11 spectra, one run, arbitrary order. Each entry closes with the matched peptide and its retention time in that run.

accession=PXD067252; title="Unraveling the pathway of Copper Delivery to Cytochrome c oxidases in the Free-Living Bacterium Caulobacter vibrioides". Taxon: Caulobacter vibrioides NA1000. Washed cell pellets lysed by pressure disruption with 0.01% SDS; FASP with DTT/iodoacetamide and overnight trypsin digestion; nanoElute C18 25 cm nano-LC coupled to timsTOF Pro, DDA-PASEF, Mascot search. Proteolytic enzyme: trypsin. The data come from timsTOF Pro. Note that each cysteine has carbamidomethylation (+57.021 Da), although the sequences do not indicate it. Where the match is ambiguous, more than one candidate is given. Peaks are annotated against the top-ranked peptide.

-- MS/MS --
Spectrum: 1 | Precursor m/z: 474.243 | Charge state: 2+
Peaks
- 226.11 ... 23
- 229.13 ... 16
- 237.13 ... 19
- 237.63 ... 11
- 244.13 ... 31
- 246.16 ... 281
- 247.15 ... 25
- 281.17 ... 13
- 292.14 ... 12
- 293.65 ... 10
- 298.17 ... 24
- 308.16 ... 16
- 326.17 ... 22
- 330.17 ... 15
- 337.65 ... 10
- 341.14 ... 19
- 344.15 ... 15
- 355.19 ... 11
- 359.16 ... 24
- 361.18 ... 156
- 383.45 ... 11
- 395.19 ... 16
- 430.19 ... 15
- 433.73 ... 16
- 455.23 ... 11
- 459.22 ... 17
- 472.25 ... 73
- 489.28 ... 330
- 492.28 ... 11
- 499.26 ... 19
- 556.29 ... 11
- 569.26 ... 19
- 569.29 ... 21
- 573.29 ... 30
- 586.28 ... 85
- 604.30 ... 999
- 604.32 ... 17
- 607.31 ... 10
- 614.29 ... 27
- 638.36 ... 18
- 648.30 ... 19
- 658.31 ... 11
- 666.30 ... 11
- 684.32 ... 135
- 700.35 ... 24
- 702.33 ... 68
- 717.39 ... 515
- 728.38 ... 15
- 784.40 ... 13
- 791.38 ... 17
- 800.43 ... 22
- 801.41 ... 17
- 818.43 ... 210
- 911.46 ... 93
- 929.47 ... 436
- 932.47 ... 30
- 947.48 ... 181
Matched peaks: 246.16 = y2 +AR | 361.18 = y3 +D | 489.28 = y4 +K | 604.30 = y5 +D | 717.39 = y6 +I | 818.43 = y7 +T | 702.33 = b6 | 229.13 = y2-NH3 | 344.15 = y3-NH3 | 472.25 = y4-NH3 | 293.65 = y5-H2O²⁺ | 800.43 = y7-H2O | 801.41 = y7-NH3 | 326.17 = b3-H2O | 569.29 = b5-H2O | 684.32 = b6-H2O | 947.48 = prec | 244.13 = int(DK) | 330.17 = int(TID) | 359.16 = int(DKD) | 430.19 = int(DKDA)
Candidate peptides:
  ETIDKDAR, 99%
RT: 11.3 min

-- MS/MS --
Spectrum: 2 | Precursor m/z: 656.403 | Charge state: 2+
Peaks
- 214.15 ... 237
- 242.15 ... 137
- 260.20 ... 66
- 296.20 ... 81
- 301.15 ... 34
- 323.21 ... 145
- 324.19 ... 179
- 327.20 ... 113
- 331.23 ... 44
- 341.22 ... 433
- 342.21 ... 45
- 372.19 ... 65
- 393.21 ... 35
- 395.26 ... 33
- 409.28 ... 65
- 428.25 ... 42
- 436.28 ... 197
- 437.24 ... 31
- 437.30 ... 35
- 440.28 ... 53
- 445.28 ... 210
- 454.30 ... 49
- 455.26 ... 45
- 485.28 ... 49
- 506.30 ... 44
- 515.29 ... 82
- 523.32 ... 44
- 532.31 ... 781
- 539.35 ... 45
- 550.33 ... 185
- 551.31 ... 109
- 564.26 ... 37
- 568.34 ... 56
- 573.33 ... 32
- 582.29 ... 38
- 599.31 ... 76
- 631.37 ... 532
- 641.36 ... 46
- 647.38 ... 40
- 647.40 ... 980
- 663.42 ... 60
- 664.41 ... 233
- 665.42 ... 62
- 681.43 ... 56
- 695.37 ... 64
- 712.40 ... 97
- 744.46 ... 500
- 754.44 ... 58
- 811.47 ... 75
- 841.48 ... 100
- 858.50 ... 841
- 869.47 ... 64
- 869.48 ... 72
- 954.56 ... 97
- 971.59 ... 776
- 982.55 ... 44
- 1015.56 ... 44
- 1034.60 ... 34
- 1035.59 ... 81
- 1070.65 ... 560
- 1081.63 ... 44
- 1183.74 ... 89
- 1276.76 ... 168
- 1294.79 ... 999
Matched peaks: 260.20 = y2 +LK | 445.28 = y4 +NA | 532.31 = y5 +S | 631.37 = y6 +V | 744.46 = y7 +L | 858.50 = y8 +N | 971.59 = y9 +L | 1070.65 = y10 +V | 1183.74 = y11 +I | 242.15 = b2 +QI | 341.22 = b3 +V | 454.30 = b4 +L | 568.34 = b5 +N | 681.43 = b6 +L | 428.25 = y4-NH3 | 515.29 = y5-NH3 | 841.48 = y8-NH3 | 954.56 = y9-NH3 | 323.21 = b3-H2O | 324.19 = b3-NH3 | 550.33 = b5-H2O | 663.42 = b6-H2O | 664.41 = b6-NH3 | 1034.60 = b10-H2O | 214.15 = a2 | 647.40 = prec-H2O²⁺ | 301.15 = int(VSN) | 327.20 = int(VLN) | 372.19 = int(VSNA) | 440.28 = int(IVLN)
Candidate peptides:
  QIVLNLVSNALK, 99%
RT: 42.6 min

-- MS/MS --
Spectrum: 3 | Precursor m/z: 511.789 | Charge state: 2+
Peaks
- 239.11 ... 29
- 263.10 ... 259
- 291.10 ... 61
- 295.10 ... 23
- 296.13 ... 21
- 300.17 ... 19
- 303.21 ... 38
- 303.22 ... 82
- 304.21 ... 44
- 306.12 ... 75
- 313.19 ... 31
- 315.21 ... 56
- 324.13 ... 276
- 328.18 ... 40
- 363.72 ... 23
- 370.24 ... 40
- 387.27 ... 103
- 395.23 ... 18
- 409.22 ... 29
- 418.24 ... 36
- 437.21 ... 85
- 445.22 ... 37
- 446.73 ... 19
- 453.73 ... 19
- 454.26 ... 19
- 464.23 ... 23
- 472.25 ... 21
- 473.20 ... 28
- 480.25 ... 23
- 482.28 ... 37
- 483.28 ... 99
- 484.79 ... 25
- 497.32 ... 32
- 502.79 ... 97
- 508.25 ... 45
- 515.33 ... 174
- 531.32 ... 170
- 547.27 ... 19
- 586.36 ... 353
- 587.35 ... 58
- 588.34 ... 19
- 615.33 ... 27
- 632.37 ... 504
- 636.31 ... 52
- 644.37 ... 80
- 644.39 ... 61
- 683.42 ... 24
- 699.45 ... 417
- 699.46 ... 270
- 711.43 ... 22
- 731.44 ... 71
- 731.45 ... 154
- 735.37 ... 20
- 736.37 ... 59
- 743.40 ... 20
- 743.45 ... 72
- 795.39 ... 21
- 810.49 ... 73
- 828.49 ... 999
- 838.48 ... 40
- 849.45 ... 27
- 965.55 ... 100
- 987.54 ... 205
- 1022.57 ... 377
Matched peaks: 387.27 = y3 +VLR | 515.33 = y4 +Q | 586.36 = y5 +A | 699.45 = y6 +L | 828.49 = y7 +E | 965.55 = y8 +H | 483.28 = y8²⁺ | 324.13 = b3 +GHE | 437.21 = b4 +L | 508.25 = b5 +A | 636.31 = b6 +Q | 735.37 = b7 +V | 370.24 = y3-NH3 | 810.49 = y7-H2O | 306.12 = b3-H2O | 296.13 = a3 | 409.22 = a4 | 480.25 = a5 | 502.79 = prec-H2O²⁺ | 1022.57 = prec | 313.19 = int(LAQ)
Candidate peptides:
  GHELAQVLR, 99%
RT: 24.3 min

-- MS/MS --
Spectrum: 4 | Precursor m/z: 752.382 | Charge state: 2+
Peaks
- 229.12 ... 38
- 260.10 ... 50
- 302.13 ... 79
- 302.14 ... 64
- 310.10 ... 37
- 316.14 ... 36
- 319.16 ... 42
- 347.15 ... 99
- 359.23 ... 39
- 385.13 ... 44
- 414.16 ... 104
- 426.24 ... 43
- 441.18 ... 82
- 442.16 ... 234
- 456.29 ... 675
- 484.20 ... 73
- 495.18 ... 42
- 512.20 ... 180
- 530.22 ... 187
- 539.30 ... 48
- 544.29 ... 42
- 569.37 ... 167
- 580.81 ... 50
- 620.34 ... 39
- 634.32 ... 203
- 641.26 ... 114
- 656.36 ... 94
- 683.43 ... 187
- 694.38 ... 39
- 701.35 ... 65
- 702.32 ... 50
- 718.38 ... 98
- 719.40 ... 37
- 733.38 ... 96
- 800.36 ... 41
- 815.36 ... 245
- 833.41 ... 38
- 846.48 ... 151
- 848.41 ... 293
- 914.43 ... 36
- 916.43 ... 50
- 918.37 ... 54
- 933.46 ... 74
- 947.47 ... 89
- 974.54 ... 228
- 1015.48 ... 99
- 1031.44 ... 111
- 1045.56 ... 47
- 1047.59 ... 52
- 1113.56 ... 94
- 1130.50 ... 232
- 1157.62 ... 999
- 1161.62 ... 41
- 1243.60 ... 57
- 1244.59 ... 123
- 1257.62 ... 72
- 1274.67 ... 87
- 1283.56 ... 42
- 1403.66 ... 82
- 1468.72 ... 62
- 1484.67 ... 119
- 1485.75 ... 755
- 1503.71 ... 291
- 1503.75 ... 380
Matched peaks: 359.23 = y3 +IAR | 456.29 = y4 +P | 569.37 = y5 +L | 683.43 = y6 +N | 846.48 = y7 +Y | 974.54 = y8 +Q | 1045.56 = y9 +A | 1274.67 = y12 +DGG | 530.22 = b6 | 1257.62 = y12-NH3 | 385.13 = b4-NH3 | 441.18 = b5-H2O | 442.16 = b5-NH3 | 641.26 = b7-NH3 | 918.37 = b9-NH3 | 1031.44 = b10-NH3 | 1503.75 = prec
Candidate peptides:
  QTDGGAQYNLPIAR, 99%
Probable second peptide in the scan: TSGTPLVDVSSGVER/2 at m/z 752.38, with 347.15 = b4 | 634.32 = y6 | 656.36 = b7 | 733.38 = y7 | 848.41 = y8 | 947.47 = y9 | 1157.62 = y11
RT: 31.8 min

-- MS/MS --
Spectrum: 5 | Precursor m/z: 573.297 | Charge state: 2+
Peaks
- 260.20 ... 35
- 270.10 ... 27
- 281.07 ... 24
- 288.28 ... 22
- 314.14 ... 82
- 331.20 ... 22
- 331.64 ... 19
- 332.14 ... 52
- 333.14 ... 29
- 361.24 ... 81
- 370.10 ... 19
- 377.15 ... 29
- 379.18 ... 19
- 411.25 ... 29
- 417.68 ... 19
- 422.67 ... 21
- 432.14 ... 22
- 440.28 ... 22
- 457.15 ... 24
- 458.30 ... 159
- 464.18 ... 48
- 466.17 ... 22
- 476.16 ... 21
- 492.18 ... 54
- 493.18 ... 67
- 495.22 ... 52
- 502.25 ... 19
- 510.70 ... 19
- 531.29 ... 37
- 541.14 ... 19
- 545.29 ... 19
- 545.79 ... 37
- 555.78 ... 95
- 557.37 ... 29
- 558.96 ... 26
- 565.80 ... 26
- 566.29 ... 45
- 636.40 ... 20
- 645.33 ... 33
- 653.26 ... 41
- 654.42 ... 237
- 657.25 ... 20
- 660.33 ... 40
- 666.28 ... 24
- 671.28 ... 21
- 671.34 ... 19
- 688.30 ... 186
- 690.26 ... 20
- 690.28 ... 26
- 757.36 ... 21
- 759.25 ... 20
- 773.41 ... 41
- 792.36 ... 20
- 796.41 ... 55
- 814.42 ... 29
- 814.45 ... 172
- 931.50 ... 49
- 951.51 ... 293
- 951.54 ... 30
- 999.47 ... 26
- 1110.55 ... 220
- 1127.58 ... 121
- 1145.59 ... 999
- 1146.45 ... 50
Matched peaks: 260.20 = y2 +LK | 361.24 = y3 +T | 458.30 = y4 +P | 557.37 = y5 +V | 654.42 = y6 +P | 814.45 = y7 +C | 951.51 = y8 +H | 332.14 = b3 +GHH | 492.18 = b4 +C | 688.30 = b6 +PV | 999.47 = b9 +PTL | 440.28 = y4-H2O | 636.40 = y6-H2O | 314.14 = b3-H2O | 464.18 = a4 | 1145.59 = prec
Candidate peptides:
  GHHCPVPTLK, 99%
RT: 18.4 min

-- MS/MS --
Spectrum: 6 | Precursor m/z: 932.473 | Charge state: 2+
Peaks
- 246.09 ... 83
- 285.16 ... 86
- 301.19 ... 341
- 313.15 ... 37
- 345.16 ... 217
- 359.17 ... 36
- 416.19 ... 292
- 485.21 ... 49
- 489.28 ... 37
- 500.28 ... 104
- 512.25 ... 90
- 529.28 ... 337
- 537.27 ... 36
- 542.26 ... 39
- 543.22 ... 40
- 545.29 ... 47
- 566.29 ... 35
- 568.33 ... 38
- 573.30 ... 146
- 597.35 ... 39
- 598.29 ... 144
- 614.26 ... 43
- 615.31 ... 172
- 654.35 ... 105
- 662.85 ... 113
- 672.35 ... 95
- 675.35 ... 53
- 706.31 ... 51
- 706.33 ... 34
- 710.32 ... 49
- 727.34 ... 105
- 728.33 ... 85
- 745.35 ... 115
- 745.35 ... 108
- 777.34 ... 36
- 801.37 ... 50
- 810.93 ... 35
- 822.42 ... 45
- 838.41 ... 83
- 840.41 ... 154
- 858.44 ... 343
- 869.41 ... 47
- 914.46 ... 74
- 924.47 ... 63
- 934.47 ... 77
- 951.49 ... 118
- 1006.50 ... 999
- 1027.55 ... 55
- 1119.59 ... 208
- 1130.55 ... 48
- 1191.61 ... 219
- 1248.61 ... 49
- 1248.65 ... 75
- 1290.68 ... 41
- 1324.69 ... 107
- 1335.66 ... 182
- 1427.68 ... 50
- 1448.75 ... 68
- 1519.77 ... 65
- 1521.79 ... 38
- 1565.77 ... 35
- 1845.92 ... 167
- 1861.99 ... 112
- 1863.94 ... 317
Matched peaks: 301.19 = y3 +PGK | 675.35 = y6 +TCL | 822.42 = y7 +F | 1006.50 = y9 +PS | 1119.59 = y10 +L | 1248.61 = y11 +E | 1335.66 = y12 +S | 1448.75 = y13 +L | 1519.77 = y14 +A | 246.09 = b2 +MN | 345.16 = b3 +V | 416.19 = b4 +A | 529.28 = b5 +L | 745.35 = b7 +SE | 858.44 = b8 +L | 512.25 = b5-NH3 | 598.29 = b6-H2O | 727.34 = b7-H2O | 728.33 = b7-NH3 | 840.41 = b8-H2O | 1863.94 = prec | 285.16 = int(NVA)
Candidate peptides:
  MNVALSELPSFTCLPGK, 99%
RT: 43.5 min

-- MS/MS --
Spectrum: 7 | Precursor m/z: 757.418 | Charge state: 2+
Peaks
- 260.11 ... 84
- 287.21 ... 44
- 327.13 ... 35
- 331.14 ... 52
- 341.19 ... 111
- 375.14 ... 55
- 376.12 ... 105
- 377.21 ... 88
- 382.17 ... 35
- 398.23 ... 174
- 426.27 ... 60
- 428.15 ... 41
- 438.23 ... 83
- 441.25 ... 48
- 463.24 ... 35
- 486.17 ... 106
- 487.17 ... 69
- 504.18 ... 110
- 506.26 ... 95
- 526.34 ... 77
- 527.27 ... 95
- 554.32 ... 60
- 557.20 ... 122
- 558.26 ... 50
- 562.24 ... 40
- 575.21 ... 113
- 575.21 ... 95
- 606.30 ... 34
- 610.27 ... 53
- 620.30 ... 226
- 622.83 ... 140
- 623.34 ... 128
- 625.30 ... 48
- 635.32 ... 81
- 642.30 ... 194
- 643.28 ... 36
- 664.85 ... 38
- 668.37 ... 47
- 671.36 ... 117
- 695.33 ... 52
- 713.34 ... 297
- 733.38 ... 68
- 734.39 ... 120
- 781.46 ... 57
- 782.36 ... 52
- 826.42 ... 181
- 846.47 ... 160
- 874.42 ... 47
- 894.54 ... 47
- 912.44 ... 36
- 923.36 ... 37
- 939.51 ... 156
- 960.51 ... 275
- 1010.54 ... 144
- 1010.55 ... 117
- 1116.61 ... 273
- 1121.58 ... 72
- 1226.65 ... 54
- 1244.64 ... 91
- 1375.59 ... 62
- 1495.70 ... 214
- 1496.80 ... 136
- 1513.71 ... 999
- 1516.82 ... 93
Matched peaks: 377.21 = y3 +TTR | 506.26 = y4 +E | 620.30 = y5 +N | 733.38 = y6 +L | 846.47 = y7 +L | 960.51 = y8 +N | 1116.61 = y10 +GV | 1244.64 = y11 +Q | 622.83 = y11²⁺ | 398.23 = b4 | 554.32 = b6 +GV | 668.37 = b7 +N | 781.46 = b8 +L | 894.54 = b9 +L | 1226.65 = y11-H2O | 438.23 = b5-NH3
Candidate peptides:
  IGVQGVNLLNETTR, 99%
Probable second peptide in the scan: EDMQALIADWHGK/2 at m/z 757.36, with 341.19 = y3 | 376.12 = b3 | 504.18 = b4 | 527.27 = y4 | 575.21 = b5 | 642.30 = y5 | 713.34 = y6 | 826.42 = y7 | 1010.54 = y9
RT: 37.1 min

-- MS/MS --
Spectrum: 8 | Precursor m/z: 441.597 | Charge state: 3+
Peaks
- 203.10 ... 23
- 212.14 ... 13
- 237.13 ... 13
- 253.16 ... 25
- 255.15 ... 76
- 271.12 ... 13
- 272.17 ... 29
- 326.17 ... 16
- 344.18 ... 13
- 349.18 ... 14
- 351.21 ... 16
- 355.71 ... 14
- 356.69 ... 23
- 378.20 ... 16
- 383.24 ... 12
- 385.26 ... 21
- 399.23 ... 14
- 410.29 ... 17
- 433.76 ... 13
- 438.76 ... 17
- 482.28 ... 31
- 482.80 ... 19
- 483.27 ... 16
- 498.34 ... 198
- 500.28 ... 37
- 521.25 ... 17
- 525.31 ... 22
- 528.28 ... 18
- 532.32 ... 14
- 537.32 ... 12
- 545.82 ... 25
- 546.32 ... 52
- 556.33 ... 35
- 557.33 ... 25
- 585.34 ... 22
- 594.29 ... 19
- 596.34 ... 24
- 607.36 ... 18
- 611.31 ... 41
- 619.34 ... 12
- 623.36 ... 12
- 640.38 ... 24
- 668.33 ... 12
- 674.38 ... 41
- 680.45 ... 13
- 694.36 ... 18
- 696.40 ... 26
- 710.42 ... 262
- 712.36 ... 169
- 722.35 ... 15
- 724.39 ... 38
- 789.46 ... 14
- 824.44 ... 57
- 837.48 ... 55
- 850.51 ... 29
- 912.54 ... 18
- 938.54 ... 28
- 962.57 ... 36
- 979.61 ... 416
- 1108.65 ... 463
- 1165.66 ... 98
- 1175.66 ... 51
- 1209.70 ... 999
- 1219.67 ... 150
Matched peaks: 272.17 = y2 +PR | 385.26 = y3 +L | 498.34 = y4 +L | 433.76 = y7²⁺ +RPD | 979.61 = y8 +I | 1108.65 = y9 +E | 1209.70 = y10 +T | 344.18 = b3 +LTE | 710.42 = b6 +IRP | 355.71 = b6²⁺ | 938.54 = b8 +DL | 255.15 = y2-NH3 | 962.57 = y8-NH3 | 545.82 = y9-H2O²⁺ | 546.32 = y9-NH3²⁺ | 326.17 = b3-H2O | 596.34 = b5-NH3 | 399.23 = int(EIR) | 482.28 = int(IRPD) | 500.28 = int(TEIR)
Candidate peptides:
  LTEIRPDLLPR, 99%
RT: 34.7 min

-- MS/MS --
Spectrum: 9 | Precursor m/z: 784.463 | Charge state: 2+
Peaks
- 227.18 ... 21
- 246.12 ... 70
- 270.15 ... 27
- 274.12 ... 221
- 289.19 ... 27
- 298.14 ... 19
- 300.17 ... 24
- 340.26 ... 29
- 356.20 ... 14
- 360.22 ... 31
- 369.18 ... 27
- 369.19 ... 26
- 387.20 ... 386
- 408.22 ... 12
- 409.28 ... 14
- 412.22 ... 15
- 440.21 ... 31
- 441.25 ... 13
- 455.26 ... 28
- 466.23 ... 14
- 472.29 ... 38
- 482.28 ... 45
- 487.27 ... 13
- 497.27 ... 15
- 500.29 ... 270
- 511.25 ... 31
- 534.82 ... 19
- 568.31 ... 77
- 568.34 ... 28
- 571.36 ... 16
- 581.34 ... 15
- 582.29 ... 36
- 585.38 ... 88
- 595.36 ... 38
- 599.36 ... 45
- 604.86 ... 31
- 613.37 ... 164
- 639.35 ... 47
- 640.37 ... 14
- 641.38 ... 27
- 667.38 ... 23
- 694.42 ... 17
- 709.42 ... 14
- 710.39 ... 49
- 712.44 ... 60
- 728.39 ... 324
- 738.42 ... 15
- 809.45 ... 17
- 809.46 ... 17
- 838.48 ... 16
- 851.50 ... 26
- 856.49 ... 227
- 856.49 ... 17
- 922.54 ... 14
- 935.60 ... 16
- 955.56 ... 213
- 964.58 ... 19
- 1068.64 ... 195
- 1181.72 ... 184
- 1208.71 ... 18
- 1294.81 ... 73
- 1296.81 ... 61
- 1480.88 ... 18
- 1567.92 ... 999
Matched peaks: 289.19 = y3 +AAK | 360.22 = y4 +A | 728.39 = y8 | 856.49 = y9 +K | 955.56 = y10 +V | 1068.64 = y11 +L | 534.82 = y11²⁺ | 1181.72 = y12 +L | 1294.81 = y13 +L | 1480.88 = y14 +W | 274.12 = b2 +SW | 387.20 = b3 +L | 500.29 = b4 +L | 613.37 = b5 +L | 712.44 = b6 +V | 1208.71 = b11 | 604.86 = b11²⁺ | 640.37 = b12²⁺ +A | 710.39 = y8-H2O | 838.48 = y9-H2O | 369.19 = b3-H2O | 482.28 = b4-H2O | 595.36 = b5-H2O | 694.42 = b6-H2O | 667.38 = b13-NH3²⁺ | 246.12 = a2 | 472.29 = a4 | 585.38 = a5 | 1567.92 = prec | 227.18 = int(LL) | 298.14 = int(PEA) | 300.17 = int(WL) | 340.26 = int(LLL) | 369.18 = int(PEAA) | 440.21 = int(PEAAA) | 511.25 = int(PEAAAA)
Candidate peptides:
  SWLLLVKPEAAAAAK, 99%
RT: 38.9 min

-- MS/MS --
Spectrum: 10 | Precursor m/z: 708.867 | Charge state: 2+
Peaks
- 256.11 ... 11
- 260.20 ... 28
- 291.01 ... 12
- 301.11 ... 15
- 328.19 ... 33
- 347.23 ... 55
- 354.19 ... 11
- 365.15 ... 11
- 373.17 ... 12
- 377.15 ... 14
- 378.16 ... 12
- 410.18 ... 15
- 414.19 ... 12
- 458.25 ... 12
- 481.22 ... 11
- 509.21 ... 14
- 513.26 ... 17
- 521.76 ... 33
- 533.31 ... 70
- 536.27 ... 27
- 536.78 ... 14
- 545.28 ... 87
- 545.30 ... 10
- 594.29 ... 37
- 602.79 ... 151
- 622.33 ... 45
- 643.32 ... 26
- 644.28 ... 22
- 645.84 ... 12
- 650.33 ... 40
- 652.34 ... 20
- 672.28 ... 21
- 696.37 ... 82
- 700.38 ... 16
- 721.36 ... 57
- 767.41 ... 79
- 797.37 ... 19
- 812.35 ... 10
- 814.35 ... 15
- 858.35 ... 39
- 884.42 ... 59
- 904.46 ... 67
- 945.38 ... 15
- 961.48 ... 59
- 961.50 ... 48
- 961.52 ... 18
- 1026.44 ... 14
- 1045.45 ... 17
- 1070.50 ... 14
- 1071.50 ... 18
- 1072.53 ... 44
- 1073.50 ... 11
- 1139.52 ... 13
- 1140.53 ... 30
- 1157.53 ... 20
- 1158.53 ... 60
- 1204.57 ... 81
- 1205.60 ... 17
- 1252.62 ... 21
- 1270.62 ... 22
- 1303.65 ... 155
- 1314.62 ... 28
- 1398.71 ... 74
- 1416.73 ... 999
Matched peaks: 260.20 = y2 +IK | 347.23 = y3 +S | 533.31 = y4 +W | 696.37 = y5 +Y | 767.41 = y6 +A | 904.46 = y7 +H | 961.50 = y8 +G | 545.28 = y9²⁺ +Q | 1204.57 = y10 +D | 602.79 = y10²⁺ | 1303.65 = y11 +V | 328.19 = b3 +IVD | 513.26 = b5 +QG | 650.33 = b6 +H | 721.36 = b7 +A | 884.42 = b8 +Y | 1070.50 = b9 +W | 1157.53 = b10 +S | 1270.62 = b11 +I | 1072.53 = y9-NH3 | 536.27 = y9-H2O²⁺ | 594.29 = y10-NH3²⁺ | 643.32 = y11-H2O²⁺ | 1139.52 = b10-H2O | 1252.62 = b11-H2O | 622.33 = a6 | 1416.73 = prec | 301.11 = int(DQG) | 1071.50 = b9 isotope
Candidate peptides:
  IVDQGHAYWSIK, 99%
RT: 29.6 min

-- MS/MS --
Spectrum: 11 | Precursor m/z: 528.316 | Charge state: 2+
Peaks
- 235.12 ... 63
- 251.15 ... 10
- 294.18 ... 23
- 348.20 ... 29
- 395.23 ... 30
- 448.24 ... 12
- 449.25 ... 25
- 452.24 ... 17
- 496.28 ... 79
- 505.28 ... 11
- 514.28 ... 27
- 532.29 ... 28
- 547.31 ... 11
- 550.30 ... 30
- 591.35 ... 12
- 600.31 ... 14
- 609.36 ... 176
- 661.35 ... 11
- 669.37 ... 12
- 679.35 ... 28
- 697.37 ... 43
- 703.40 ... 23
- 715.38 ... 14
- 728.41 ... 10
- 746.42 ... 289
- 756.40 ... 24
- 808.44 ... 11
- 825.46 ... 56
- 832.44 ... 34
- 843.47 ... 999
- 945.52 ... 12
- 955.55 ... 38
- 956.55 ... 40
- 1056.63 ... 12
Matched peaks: 294.18 = y2 +FK | 395.23 = y3 +T | 496.28 = y4 +T | 609.36 = y5 +L | 746.42 = y6 +H | 843.47 = y7 +P | 956.55 = y8 +I | 591.35 = y5-H2O | 728.41 = y6-H2O | 825.46 = y7-H2O | 235.12 = int(PH) | 251.15 = int(HL) | 348.20 = int(IPH) | 449.25 = int(PHLT) | 550.30 = int(PHLTT) | 697.37 = int(PHLTTF)
Candidate peptides:
  VIPHLTTFK, 99%
RT: 30.3 min